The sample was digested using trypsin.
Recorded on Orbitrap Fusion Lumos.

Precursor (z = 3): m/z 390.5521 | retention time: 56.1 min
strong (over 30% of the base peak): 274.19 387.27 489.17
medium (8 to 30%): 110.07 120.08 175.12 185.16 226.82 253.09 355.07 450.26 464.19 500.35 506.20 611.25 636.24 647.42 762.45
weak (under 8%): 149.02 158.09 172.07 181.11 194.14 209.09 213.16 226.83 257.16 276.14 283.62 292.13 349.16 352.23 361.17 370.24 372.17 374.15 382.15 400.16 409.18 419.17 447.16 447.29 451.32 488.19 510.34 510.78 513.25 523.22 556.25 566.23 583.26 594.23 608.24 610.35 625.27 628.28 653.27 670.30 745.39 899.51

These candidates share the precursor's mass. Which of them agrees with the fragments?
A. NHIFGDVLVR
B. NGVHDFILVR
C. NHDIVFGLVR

NGVHDFILVR, candidate B.

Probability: 0.99
Ions assigned: 175.12 y1, 274.19 y2, 387.27 y3, 194.14 y3++, 500.35 y4, 647.42 y5, 762.45 y6, 899.51 y7, 450.26 y7++, 172.07 b2, 523.22 b5, 670.30 b6, 158.09 y1-NH3, 257.16 y2-NH3, 370.24 y3-NH3, 506.20 b5-NH3, 653.27 b6-NH3, 185.16 internal-LV-CO, 213.16 internal-LV, 253.09 internal-HD, 400.16 internal-HDF, 409.18 internal-GVHD, 513.25 internal-HDFI, 110.07 immonium H, 120.08 immonium F